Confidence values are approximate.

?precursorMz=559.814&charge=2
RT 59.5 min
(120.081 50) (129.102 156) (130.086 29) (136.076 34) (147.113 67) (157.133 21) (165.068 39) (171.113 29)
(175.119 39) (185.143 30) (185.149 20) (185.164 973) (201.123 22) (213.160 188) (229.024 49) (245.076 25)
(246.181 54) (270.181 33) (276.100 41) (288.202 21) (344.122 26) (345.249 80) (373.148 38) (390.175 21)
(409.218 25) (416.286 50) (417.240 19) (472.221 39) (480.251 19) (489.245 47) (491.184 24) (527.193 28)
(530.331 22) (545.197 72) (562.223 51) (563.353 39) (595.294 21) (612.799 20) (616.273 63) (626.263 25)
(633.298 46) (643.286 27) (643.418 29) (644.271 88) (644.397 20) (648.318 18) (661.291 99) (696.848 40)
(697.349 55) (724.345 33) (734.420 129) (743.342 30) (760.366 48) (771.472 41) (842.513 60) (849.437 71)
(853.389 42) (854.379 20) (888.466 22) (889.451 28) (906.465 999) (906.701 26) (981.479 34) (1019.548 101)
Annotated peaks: 147.113 y1 +K | 246.181 y2 +V | 345.249 y3 +V | 416.286 y4 +A | 563.353 y5 +F | 734.420 y7 +GN | 849.437 y8 +D | 906.465 y9 +G | 1019.548 y10 +I | 213.160 b2 +VI | 270.181 b3 +G | 129.102 y1-H2O | 130.086 y1-NH3 | 185.164 a2 | 171.113 int(IG) | 344.122 int(GDGN) | 390.175 int(GNFA) | 120.081 imm(F)
Likeliest peptide: VIGDGNFAVVK - firm
Modified residues: none; Matched intensity: 65%; Bonds covered: 9 of 10; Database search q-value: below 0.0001; Measured neutral mass: 1117.613 Da; Residues whose order the peaks leave open: G5-N6
Likely co-fragmented peptide: M[+15.9949]QAQLLELR, 2+, precursor 559.30. Ions: 175.119 y1 | 276.100 b2 | 288.202 y2 | 530.331 y4 | 643.418 y5 | 771.472 y6 | 842.513 y7

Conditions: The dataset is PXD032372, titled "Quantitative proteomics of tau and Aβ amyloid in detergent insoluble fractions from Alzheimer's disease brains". Sample origin: Homo sapiens. Conditions of this sample: material: frontal cortex; clinical group: Alzheimer's disease. The protease used was trypsin. Fragmentation was carried out by HCD, with Orbitrap Eclipse as the instrument.